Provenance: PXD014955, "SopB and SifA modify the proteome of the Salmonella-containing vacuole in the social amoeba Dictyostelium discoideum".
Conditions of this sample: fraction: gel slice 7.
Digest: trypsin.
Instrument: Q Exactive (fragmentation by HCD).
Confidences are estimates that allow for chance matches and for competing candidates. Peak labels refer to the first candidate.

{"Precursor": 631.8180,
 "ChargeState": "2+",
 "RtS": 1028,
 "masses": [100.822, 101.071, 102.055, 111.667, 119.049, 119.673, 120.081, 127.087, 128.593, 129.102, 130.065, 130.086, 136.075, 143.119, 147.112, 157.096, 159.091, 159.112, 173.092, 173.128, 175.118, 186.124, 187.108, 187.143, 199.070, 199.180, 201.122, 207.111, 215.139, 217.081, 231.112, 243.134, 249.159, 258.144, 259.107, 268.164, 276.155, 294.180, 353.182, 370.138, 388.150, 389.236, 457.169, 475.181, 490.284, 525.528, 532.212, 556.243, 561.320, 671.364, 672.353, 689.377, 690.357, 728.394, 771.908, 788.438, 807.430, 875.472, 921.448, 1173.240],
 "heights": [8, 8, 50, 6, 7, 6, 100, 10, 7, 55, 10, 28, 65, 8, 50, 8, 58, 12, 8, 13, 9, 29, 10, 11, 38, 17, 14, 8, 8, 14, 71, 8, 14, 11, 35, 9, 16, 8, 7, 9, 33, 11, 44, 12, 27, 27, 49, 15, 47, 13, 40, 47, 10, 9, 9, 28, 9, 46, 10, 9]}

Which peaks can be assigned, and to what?
imm(Q) (101.071), imm(E) (102.055), imm(F) (120.081), y1-H2O (129.102), y1-NH3 (130.086), y1 (147.112), internal SV-CO (159.112), internal AT (173.092), internal SV (187.108), internal TL-CO (187.143), internal ES-H2O (199.070), internal TL (215.139), internal ES (217.081), a2 (231.112), internal LE (243.134), y2-H2O (258.144), b2 (259.107), y2 (276.155), b3-H2O (370.138), b3 (388.150), y3 (389.236), b4-H2O (457.169), b4 (475.181), y4 (490.284), b5-H2O (556.243), y5 (561.320), y6-H2O (671.364), y6-NH3 (672.353), y6 (689.377), y7 (788.438), y8 (875.472)

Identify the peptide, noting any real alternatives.
[Gln->pyro-Glu]-QFESVQATLEK [secure, 99%]

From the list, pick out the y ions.
y1, y2, y3, y4, y5, y6, y7 and y8.

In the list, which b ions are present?
b2, b3 and b4.